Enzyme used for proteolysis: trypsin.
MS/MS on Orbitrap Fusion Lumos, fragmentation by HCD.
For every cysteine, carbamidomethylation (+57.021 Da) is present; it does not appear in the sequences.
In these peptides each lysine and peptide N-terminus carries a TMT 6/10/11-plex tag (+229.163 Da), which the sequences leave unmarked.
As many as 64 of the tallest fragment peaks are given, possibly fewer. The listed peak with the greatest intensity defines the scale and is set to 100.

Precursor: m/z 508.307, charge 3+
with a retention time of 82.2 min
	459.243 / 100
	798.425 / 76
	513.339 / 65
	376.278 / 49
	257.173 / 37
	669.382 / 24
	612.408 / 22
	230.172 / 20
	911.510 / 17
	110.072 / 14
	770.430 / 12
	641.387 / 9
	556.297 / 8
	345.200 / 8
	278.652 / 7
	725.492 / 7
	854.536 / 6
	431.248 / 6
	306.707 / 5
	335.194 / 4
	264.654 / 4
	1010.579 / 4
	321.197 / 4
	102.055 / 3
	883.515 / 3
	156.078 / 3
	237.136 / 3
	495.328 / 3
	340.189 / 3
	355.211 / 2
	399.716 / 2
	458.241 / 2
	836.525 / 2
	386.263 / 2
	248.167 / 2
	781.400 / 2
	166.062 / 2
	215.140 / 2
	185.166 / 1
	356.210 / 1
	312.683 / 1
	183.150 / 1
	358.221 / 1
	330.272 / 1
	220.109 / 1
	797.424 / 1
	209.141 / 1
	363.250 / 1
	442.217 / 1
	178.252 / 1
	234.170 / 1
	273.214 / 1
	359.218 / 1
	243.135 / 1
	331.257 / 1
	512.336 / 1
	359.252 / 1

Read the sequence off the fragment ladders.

Precursor m/z 508.307, charge 3+, neutral mass 1521.899 Da.

For the y series, read from the C-terminus and start from water plus a proton (19.018):
y1 376.278: +357.260 = K(+229.16)
y2 513.339: +137.061 = H
y3 612.408: +99.069 = V
y4 725.492: +113.084 = L/I
y5 854.536: +129.044 = possibly E
From the end of the y ladder to the whole peptide (MH+): 668.37 = a gap of unknown composition

b ladder as read from the N-terminus, with a proton (1.007) as the base:
b1 345.200: +344.193 = D with the terminal +229.16
b2 459.243: +114.043 = N
b3 556.297: +97.054 = P
b4 669.382: +113.085 = L/I
b5 798.425: +129.043 = possibly E
b6 911.510: +113.085 = L/I
b7 1010.579: +99.069 = V
Subtract the last b ion from the whole peptide (MH+, less water): 494.32 = possibly H + K(+229.16) (order not shown)

From these steps alone: DNPL[129.043]LVHK. Read L as L or I.

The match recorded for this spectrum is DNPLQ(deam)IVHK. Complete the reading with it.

129.043 Da is Q(deam), whose residues add up to 129.043.
Its calculated mass is 1521.892 Da, and the precursor gives 1521.899.

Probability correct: 0.99
Marked peaks: {"H immonium": 110.072, "VH-CO internal": 209.141, "LQ(deam)-CO internal": 215.140, "whole tag": 230.172, "VH internal": 237.136, "LQ(deam) internal": 243.135, "y2 2+": 257.173, "y3 2+": 306.707, "PLQ(deam) internal": 340.189, "b1": 345.200, "y1-NH3": 359.252, "y4 2+": 363.250, "y1": 376.278, "a2": 431.248, "b2-NH3": 442.217, "b2": 459.243, "y2-H2O": 495.328, "y2": 513.339, "b3": 556.297, "y3": 612.408, "a4": 641.387, "b4": 669.382, "y4": 725.492, "a5": 770.430, "b5-NH3": 781.400, "b5": 798.425, "y5": 854.536, "a6": 883.515, "b6": 911.510, "b7": 1010.579}